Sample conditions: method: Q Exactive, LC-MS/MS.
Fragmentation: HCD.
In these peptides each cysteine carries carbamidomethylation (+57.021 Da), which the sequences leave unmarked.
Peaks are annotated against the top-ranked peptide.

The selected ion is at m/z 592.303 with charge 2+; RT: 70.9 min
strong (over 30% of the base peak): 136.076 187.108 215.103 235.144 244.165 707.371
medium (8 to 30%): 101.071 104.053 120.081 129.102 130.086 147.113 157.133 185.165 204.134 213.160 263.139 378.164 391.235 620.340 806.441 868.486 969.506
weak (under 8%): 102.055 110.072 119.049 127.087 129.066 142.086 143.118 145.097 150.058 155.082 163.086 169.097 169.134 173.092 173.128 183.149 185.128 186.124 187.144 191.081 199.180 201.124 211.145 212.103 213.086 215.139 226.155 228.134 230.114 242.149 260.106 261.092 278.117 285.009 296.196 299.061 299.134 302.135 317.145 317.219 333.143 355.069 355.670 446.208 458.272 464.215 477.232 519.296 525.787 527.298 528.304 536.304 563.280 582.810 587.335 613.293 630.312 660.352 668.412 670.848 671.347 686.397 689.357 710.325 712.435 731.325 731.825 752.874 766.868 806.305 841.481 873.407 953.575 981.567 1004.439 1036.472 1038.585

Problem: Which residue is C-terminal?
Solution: K, lysine.

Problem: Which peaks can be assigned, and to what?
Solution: y1 +K (147.11); y2 +P (244.17); y3 +F (391.24); y4 +Q (519.30); y5 +T (620.34); y6 +S (707.37); y7 +V (806.44); y8 +Y (969.51); b2 +DV (215.10); b3 +Y (378.16); b4 +V (477.23); y1-H2O (129.10); y1-NH3 (130.09); y2-H2O (226.16); y6-H2O (689.36); y9-H2O++ (525.79); a2 (187.11); int. TQ-H2O (212.10); int. TQ (230.11); int. VY-CO (235.14); int. VY (263.14); int. STQ-H2O (299.13); int. STQ (317.15); int. STQF (464.22); immonium Q (101.07); immonium F (120.08); immonium Y (136.08)

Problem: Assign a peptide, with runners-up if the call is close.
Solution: DVYVSTQFPK
Estimated confidence: firm, 99%